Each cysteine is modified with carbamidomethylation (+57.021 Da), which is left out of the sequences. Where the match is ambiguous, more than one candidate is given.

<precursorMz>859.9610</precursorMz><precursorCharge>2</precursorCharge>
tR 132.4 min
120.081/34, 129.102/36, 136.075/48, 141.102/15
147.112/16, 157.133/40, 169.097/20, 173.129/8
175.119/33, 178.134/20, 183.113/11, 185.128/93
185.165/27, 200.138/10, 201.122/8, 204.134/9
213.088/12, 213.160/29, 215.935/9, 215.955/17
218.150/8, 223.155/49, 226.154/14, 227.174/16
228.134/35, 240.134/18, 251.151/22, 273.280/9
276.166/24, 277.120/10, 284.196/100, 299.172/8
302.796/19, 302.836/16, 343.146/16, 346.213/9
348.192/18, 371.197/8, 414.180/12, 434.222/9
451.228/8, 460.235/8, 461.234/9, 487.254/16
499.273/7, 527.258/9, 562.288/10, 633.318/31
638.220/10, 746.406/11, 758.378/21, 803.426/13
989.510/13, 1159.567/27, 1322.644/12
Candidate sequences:
  AIVIYPMNALATDQAK: secure
Mods: none | Chemical formula: C77H127N19O23S | Calculated monoisotopic mass: 1717.9073 Da | Matched intensity: 43% | Cleavages seen: 9 of 15 | Protein: DNA helicase (PMI2478, B4EWU5) | Location: 129-144
Annotation: {"147.112": "y1", "218.150": "y2", "461.234": "y4", "633.318": "y6", "746.406": "y7", "1159.567": "y11", "1322.644": "y12", "185.128": "b2", "284.196": "b3", "129.102": "y1-H2O", "200.138": "y2-H2O", "201.122": "y2-NH3", "157.133": "a2", "299.172": "internal-NAL", "343.146": "internal-PMN", "414.180": "internal-PMNA", "136.075": "immonium Y"}

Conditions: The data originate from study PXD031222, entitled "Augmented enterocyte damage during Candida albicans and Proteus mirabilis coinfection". Organisms in this study: Candida albicans and Proteus mirabilis HI4320. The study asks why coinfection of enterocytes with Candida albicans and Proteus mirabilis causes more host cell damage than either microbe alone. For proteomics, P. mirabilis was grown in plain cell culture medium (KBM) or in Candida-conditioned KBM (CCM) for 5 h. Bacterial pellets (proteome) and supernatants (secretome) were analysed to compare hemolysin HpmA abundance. Recorded for this sample: strain: HI4320; medium: KBM cell culture medium; treatment: none (unconditioned medium); time: 5 h. Peptides were produced with trypsin as the protease. Acquired on Q Exactive HF.